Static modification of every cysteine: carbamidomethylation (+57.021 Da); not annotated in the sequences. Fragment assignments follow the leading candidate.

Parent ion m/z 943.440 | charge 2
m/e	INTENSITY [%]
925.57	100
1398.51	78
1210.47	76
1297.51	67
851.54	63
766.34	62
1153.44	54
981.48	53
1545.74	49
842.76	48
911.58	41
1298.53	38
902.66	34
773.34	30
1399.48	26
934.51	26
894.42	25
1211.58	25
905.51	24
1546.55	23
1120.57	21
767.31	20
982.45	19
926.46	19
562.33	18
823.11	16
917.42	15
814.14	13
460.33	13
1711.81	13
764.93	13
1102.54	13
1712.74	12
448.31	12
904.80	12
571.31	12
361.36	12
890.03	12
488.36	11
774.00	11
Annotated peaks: 361.36 (y_3) | 448.31 (y_4) | 460.33 (a_5) | 488.36 (b_5) | 562.33 (y_5) | 571.31 (b_6-H2O) | 766.34 (y_7) | 767.31 (y_7 isotope) | 773.34 (y_15++ or b_9-NH3) | 823.11 (y_16++) | 851.54 (y_17++) | 894.42 (y_8) | 905.51 (b_10) | 934.51 (parent-H2O++) | 981.48 (y_9) | 982.45 (y_9 isotope) | 1102.54 (b_12-H2O) | 1120.57 (b_12) | 1153.44 (y_11) | 1210.47 (y_12) | 1211.58 (y_12 isotope) | 1297.51 (y_13) | 1298.53 (y_13 isotope) | 1398.51 (y_14) | 1399.48 (y_14 isotope) | 1545.74 (y_15) | 1546.55 (y_15 isotope) | 1711.81 (b_18) | 1712.74 (b_18 isotope)
Proposed peptides:
1. AIGVFTSGGDSQGM[Oxidation]NSSVR [99%]
Modifications: oxidation on M14
Calculated monoisotopic mass: 1884.8636 Da
Matched intensity: 74%
Observed mass: 1884.865 Da
Order taken from the database: A1-I2, G9-D10, G13-M14, S17-V18

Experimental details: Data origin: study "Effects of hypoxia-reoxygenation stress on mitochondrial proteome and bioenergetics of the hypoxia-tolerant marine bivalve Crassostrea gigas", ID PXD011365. The biological material was derived from Magallana gigas. Conditions of this sample: material: gill mitochondria; extract: phosphoprotein-enriched mitochondrial proteins. Cleaved with trypsin. Fragments were measured at unit resolution, so match them within 0.5 m/z.